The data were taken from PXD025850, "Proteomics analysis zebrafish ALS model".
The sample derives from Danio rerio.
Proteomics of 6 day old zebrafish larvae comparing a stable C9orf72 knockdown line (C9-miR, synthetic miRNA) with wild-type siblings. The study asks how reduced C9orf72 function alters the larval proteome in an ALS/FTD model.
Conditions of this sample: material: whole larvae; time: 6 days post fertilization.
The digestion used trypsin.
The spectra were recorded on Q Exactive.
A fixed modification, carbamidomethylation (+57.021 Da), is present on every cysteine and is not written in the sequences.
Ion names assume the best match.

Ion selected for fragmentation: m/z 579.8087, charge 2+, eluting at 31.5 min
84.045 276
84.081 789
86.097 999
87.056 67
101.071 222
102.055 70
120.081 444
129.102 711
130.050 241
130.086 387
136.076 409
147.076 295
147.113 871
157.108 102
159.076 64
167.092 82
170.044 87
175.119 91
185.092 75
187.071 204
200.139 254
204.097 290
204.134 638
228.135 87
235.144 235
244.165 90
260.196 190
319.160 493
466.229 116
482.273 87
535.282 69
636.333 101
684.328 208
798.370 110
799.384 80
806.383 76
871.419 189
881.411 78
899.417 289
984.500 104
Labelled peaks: 147.113 = y1 +K, 260.196 = y2 +L, 806.383 = y7, 482.273 = b4, 684.328 = b6 +SD, 798.370 = b7 +N, 899.417 = b8 +T, 129.102 = y1-H2O, 130.086 = y1-NH3, 984.500 = y9-H2O, 881.411 = b8-H2O, 871.419 = a8, 84.045 = Imm-E-H2O, 84.081 = Imm-K-NH3, 86.097 = Imm-L/I, 87.056 = Imm-N, 102.055 = Imm-E
Possible sequences:
* RPVESDNTLK (prob. 0.99)
Mods: none
Calculated mass: 1157.6041 Da
Precursor mass error: -1.0 ppm
Explained intensity: 54%
Cleavages seen: 6 of 9
Source protein: IgLON family member 5 precursor (iglon5, A4JYK9)
Protein positions: 249-258
Measured neutral mass: 1157.603 Da